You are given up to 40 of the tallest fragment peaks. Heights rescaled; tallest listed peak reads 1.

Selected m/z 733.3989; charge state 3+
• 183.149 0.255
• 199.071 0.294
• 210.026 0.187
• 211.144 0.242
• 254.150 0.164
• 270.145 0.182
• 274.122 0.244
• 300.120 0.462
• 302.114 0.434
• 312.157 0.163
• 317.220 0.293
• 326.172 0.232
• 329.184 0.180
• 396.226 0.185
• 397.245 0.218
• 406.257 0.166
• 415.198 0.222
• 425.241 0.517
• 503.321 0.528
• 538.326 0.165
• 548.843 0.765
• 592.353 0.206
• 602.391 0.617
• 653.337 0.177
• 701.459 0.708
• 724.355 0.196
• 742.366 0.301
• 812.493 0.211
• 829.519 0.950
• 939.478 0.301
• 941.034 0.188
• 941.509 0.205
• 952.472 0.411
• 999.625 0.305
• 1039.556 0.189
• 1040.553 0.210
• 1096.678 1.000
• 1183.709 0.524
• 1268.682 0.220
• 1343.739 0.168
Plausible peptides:
  DTTPLN[+0.9840]VLC[+57.0215]SPGIQVVSVGIK | probable, 95%
Modified residues: deamidation on N6 and carbamidomethylation on C9
Molecular formula: C96H164N24O32S
Matched intensity: 74%
Bond coverage: 11 of 20
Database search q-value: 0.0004
Source protein: Collagen alpha-1(VI) chain (COL6A1, P12109)
Organism: Homo sapiens
Observed mass: 2197.175 Da
Order not fixed by the main ion series: D1-T3, P4-V7, G12-I13, S17-V18, G19-K21
Annotation:
1096.678 → y11+
829.519 → y8+
548.843 → y11++
701.459 → y7+
602.391 → y6+
503.321 → y5+
1183.709 → y12+
425.241 → int. PLN[+0.9840]V
300.120 → b3-H2O+
999.625 → y10+
742.366 → b7+
199.071 → b2-H2O+
317.220 → y3+
183.149 → int. PL-CO
274.122 → int. LC[+57.0215]
211.144 → int. PL
326.172 → int. PLN[+0.9840]
812.493 → y8-NH3+
592.353 → y12++
724.355 → b7-H2O+
941.034 → y18++
396.226 → int. PGIQ
1343.739 → y13+
406.257 → y8-H2O++
538.326 → int. PLN[+0.9840]VL

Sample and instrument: Derived from Homo sapiens. Digestion was done with trypsin. Fragmentation was carried out by HCD, with Orbitrap Fusion Lumos as the instrument.